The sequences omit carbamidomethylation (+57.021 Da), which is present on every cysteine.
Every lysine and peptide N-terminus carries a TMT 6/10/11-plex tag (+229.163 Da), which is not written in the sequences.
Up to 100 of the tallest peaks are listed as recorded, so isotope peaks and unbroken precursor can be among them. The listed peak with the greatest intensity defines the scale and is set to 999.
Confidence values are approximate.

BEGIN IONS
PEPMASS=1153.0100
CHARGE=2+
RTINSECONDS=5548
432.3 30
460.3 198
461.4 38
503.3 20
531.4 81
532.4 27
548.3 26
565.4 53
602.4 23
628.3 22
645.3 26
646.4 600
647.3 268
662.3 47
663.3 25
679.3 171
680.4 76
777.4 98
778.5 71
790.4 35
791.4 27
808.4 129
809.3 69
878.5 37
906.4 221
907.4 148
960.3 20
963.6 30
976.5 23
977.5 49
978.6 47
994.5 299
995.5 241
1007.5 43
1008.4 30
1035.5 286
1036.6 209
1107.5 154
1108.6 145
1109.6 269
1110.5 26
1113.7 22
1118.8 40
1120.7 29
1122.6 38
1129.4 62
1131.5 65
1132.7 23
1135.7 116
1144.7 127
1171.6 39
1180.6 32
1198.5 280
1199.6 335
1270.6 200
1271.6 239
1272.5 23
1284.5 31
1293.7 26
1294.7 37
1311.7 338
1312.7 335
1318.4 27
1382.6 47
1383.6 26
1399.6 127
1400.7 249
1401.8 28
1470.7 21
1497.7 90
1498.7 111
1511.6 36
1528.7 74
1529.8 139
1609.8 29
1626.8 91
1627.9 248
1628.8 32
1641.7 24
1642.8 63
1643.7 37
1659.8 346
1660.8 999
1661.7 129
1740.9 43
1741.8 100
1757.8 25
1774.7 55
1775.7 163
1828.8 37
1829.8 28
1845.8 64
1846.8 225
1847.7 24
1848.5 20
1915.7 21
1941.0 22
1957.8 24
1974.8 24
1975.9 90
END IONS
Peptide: TEADMEEYIWENSSSER
Estimated probability: 0.99
PTMs: only the fixed ones | Chemical formula: C94[13C]4H146N23[15N]O38S | Backbone bonds with an ion: 12 of 16 | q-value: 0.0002 | Source protein: Small ribosomal subunit protein mS35 (MRPS35, P82673) | Organism: Homo sapiens | Stretches of unproven order: S13-R17
Annotated peaks:
432.3 a2+
460.3 b2+
461.4 b2+ iso1
503.3 a3+
531.4 b3+
532.4 b3+ iso1
548.3 y5-NH3+
565.4 y5+
628.3 b4-H2O+
646.4 b4+
647.3 b4+ iso1
662.3 y6-NH3+
663.3 y6-NH3+ iso1
679.3 y6+
680.4 y6+ iso1
777.4 b5+
790.4 y7-H2O+
808.4 y7+
809.3 y7+ iso1
878.5 a6+
906.4 b6+
907.4 b6+ iso1
976.5 y8-H2O+
977.5 y8-NH3+
994.5 y8+
995.5 y8+ iso1
1007.5 a7+
1035.5 b7+
1036.6 b7+ iso1
1107.5 y9+
1180.6 b8-H2O+
1198.5 b8+
1270.6 y10+
1293.7 b9-H2O+
1311.7 b9+
1312.7 b9+ iso1
1382.6 y11-NH3+
1383.6 y11-NH3+ iso1
1399.6 y11+
1497.7 b10+
1511.6 y12-NH3+
1528.7 y12+
1626.8 b11+
1641.7 y13-H2O+
1642.8 y13-NH3+
1643.7 y13-NH3+ iso1
1659.8 y13+
1740.9 b12+
1757.8 y14-NH3+
1774.7 y14+
1828.8 y15-NH3+
1829.8 y15-NH3+ iso1
1845.8 y15+
1957.8 y16-NH3+
1974.8 y16+

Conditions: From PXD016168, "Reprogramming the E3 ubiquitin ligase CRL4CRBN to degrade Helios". The sample was sourced from Homo sapiens. Recorded for this sample: run type: fraction series; strain: Jurkat; material: cells; health: T-cell acute lymphoblastic leukemia cell line; time: 4 hours; tmt channels: vehicle (DMSO) x3, ALV1 1 µM, ALV2 1 µM; fraction: 23. The sample was digested using trypsin. Acquisition details: instrument Orbitrap Fusion Lumos, fragmentation CID. The fragment scans are low resolution (about ±0.5 m/z).